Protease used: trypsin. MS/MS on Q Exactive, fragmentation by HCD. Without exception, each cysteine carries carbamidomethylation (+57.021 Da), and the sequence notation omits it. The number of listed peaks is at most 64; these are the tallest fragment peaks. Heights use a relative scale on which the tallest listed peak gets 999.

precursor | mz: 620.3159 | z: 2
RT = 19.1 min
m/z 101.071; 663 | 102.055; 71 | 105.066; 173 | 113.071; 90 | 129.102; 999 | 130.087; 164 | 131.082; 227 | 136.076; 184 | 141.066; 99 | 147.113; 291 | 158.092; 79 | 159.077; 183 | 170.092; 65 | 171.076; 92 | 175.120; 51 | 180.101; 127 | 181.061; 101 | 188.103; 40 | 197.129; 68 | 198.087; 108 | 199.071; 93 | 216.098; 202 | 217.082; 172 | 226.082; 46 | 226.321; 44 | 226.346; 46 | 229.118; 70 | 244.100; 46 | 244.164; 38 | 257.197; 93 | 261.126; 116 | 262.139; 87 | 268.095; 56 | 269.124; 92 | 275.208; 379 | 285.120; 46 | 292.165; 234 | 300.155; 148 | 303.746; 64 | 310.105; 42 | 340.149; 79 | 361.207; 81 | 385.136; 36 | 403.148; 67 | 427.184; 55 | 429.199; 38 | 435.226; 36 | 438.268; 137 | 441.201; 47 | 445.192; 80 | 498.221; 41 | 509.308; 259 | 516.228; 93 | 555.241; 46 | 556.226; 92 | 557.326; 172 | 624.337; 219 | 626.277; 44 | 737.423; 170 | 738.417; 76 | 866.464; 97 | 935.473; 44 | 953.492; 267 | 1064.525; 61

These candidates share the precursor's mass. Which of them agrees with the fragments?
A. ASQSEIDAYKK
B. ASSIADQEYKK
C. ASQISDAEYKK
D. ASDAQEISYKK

Answer: A (ASQSEIDAYKK). b and y ions matched: 9 for A, 4 for B, 5 for C and 4 for D.

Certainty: 99%
What each peak is: 101.07 = imm. Q | 102.06 = imm. E | 129.10 = y1-H2O+ | 130.09 = y1-NH3+ | 131.08 = a2+ | 136.08 = imm. Y | 141.07 = b2-H2O+ | 147.11 = y1+ | 159.08 = b2+ | 257.20 = y2-H2O+ | 269.12 = b3-H2O+ | 275.21 = y2+ | 300.16 = internal IDA | 429.20 = internal EIDA | 438.27 = y3+ | 445.19 = internal SEID | 509.31 = y4+ | 624.34 = y5+ | 737.42 = y6+ | 866.46 = y7+ | 935.47 = y8-H2O+ | 953.49 = y8+ | 1064.53 = y9-NH3+